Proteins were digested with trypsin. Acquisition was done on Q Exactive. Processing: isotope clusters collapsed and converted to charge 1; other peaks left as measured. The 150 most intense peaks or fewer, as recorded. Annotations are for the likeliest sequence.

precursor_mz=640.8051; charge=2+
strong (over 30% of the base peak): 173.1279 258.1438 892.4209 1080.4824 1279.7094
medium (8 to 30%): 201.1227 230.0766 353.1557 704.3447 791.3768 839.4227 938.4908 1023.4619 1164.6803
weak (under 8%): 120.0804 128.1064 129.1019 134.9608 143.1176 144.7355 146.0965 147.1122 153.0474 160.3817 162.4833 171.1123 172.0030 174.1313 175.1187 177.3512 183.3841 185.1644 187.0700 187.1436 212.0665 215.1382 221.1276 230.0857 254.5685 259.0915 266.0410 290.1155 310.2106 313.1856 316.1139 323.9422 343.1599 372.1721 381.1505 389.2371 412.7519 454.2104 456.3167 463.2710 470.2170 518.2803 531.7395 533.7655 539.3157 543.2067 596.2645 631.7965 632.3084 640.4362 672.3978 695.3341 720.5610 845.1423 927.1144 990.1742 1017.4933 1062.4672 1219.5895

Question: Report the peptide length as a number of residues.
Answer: Peptide length = 12 residues.

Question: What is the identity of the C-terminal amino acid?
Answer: That is lysine (K).

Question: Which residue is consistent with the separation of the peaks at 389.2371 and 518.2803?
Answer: For a gap of 129.0432, the match is glutamate (E), with residue mass 129.0426.

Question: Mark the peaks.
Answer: y1 (147.1122), y3 (389.2371), y4 (518.2803), y6 (704.3447), y7 (791.3768), y8 (892.4209), y9 (1023.4619), y10 (1080.4824), b2 (201.1227), b3 (258.1438), y1-H2O (129.1019), y10-H2O (1062.4672), y10-H2O++ (531.7395), a2 (173.1279), p-H2O++ (631.7965), internal-LG-CO (143.1176), internal-LG (171.1123), internal-GE (187.0700), internal-EE (259.0915), internal-GMT (290.1155), internal-GEE (316.1139), internal-EEL (372.1721), a2 M+1 (174.1313)

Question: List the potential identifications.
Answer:
* SLGMTSGEELEK: 99%

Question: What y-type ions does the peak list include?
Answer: y1, y3, y4, y6, y7, y8, y9 and y10.

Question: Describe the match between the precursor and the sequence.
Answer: m/z calculated: 640.8056. Resulting error: -0.7 ppm.

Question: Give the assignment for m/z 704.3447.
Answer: m/z 704.3447 is labelled y6, which refers to the last 6 residues (GEELEK), charge 1+.

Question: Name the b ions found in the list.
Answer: b2 and b3.